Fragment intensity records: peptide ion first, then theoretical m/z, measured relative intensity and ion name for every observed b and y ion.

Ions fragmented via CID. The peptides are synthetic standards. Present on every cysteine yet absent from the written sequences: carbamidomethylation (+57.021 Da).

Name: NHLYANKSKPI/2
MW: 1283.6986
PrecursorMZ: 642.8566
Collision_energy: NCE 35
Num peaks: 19
229.1547 68 y2
252.1091 29 b2
357.2496 1 y3
365.1932 35 b3
444.2816 14 y4
464.7354 2 b8++
528.2565 73 b4
572.3766 3 y5
577.3093 11 b10++
585.8351 6 y10++
599.2936 34 b5
686.4196 16 y6
713.3365 16 b6
757.4567 11 y7
841.4315 20 b7
920.5200 45 y8
928.4636 7 b8
1033.6040 45 y9
1056.5585 100 b9

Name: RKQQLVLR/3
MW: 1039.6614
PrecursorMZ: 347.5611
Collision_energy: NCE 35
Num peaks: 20
143.1053 3 b2++
144.6051 2 y2++
175.1190 41 y1
194.1394 2 y3++
207.1346 5 b3++
250.6814 3 y4++
271.1639 11 b4++
285.2033 19 b2
288.2030 54 y2
314.7107 17 y5++
327.7059 19 b5++
377.2401 6 b6++
378.7400 3 y6++
387.2714 100 y3
413.2619 19 b3
433.7822 5 b7++
442.7874 6 y7++
500.3555 41 y4
541.3205 5 b4
628.4141 5 y5

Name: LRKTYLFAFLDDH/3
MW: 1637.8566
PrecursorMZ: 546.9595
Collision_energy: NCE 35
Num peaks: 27
156.0768 2 y1
250.1712 2 b4++
270.1924 5 b2
271.1037 25 y2
323.6452 6 y5++
331.7029 4 b5++
359.1638 3 y6++
386.1306 16 y3
388.2449 17 b6++
398.2874 5 b3
432.6980 8 y7++
461.7791 38 b7++
489.2400 10 y8++
497.2976 44 b8++
499.2147 49 y4
570.8318 31 b9++
627.3739 15 b10++
646.2831 100 y5
662.3984 12 b5
685.3430 99 y11++
717.3203 76 y6
742.4008 47 b12++
775.4825 26 b6
864.3887 34 y7
922.5509 10 b7
977.4727 2 y8
993.5880 7 b8